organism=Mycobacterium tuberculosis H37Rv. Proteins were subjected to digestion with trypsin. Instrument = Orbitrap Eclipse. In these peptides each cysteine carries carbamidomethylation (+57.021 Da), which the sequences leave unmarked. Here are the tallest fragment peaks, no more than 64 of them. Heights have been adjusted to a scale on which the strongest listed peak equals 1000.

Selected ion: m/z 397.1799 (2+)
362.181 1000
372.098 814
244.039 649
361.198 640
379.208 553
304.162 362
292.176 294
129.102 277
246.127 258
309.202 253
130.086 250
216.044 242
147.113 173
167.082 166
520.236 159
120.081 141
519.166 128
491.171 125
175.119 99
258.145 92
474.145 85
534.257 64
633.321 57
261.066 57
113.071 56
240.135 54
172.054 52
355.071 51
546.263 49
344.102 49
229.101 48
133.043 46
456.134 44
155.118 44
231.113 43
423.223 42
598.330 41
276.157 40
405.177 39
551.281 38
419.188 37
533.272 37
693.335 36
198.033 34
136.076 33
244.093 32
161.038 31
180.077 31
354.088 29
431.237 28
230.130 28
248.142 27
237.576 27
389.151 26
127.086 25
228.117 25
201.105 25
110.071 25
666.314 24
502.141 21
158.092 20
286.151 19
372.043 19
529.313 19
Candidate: MAATDER
Conf.: fairly high
Modifications: none
Calculated monoisotopic mass: 792.3436 Da
Explained intensity: 11%
Measured neutral mass: 792.345 Da
Fragment annotation:
ion	m/z
y1-NH3	158.09
y1	175.12
a3	246.13
y2-H2O	286.15
y2	304.16
y3	419.19
y4	520.24